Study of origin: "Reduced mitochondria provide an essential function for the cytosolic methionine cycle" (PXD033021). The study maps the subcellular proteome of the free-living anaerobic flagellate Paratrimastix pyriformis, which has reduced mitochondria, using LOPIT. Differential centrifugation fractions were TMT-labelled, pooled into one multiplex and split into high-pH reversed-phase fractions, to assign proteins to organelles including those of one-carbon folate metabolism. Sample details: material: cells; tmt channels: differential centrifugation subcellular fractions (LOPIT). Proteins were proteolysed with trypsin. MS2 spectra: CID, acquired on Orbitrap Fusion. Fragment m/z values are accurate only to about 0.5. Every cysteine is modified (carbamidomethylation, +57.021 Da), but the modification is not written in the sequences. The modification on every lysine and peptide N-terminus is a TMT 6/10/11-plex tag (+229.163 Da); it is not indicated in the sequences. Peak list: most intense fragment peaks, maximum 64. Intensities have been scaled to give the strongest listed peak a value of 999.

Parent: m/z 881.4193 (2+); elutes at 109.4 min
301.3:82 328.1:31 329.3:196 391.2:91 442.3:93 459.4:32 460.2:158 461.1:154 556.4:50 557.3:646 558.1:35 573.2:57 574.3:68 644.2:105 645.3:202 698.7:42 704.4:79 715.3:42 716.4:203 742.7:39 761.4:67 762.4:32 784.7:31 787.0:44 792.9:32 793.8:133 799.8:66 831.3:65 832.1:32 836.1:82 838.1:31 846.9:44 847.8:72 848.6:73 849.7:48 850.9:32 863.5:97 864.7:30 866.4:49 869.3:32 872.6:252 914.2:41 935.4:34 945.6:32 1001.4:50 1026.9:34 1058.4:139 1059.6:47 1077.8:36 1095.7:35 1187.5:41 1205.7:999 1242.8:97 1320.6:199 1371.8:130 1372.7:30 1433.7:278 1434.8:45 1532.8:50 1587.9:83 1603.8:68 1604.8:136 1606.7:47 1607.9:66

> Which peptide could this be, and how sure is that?
* VIDFGSSCFESER (99%)

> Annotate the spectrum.
m/z 301.3: a1
m/z 329.3: b1
m/z 391.2: y3
m/z 442.3: b2
m/z 557.3: b3
m/z 558.1: b3 isotope
m/z 704.4: b4
m/z 761.4: b5
m/z 762.4: b5 isotope
m/z 848.6: b6
m/z 849.7: b6 isotope
m/z 872.6: precursor-H2O++
m/z 1001.4: y8
m/z 1058.4: y9
m/z 1059.6: y9 isotope
m/z 1095.7: b8
m/z 1187.5: y10-H2O
m/z 1205.7: y10
m/z 1242.8: b9
m/z 1320.6: y11
m/z 1371.8: b10
m/z 1372.7: b10 isotope
m/z 1433.7: y12
m/z 1434.8: y12 isotope
m/z 1587.9: b12

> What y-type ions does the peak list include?
y3, y8, y9, y10, y11 and y12.